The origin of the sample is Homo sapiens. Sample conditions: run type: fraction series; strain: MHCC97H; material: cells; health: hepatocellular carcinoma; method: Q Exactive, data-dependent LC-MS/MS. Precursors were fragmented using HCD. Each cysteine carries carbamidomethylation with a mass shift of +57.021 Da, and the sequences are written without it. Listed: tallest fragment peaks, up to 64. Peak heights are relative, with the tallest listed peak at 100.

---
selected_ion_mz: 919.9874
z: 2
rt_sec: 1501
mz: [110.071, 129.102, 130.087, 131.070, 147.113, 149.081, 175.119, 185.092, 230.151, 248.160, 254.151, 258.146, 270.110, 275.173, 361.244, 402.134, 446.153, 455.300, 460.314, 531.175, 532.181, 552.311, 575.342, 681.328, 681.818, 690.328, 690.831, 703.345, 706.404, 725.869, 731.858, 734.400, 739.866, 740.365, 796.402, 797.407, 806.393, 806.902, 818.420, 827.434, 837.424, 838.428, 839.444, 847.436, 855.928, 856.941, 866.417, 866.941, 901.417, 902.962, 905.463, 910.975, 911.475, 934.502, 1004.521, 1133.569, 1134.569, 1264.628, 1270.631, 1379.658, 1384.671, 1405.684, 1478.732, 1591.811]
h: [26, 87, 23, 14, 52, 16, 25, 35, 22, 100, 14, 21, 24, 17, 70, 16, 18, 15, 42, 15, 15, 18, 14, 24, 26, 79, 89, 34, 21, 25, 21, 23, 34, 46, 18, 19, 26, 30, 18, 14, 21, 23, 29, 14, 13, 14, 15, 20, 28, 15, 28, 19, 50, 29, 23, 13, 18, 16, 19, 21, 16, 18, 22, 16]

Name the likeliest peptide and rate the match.
KVNLNHEVSNEDVLTK 0.99

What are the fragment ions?
110.071 [immonium H], 129.102 [y1-H2O], 130.087 [y1-NH3], 147.113 [y1], 230.151 [y2-H2O], 248.160 [y2], 361.244 [y3], 446.153 [internal-SNED], 455.300 [b4], 460.314 [y4], 552.311 [b5-NH3], 575.342 [y5], 681.328 [b12-H2O++], 681.818 [b12-NH3++], 690.328 [b12++], 690.831 [b12++ isotope], 706.404 [b6], 739.866 [b13++], 740.365 [y13-H2O++], 796.402 [b14++], 797.407 [y14-H2O++], 806.393 [y14++], 818.420 [y7], 838.428 [b15-NH3++], 847.436 [y15-NH3++], 855.928 [y15++], 905.463 [y8], 910.975 [prec-H2O++], 911.475 [prec-NH3++], 934.502 [b8], 1004.521 [y9], 1133.569 [y10], 1264.628 [b11], 1270.631 [y11], 1379.658 [b12], 1384.671 [y12], 1478.732 [b13], 1591.811 [b14]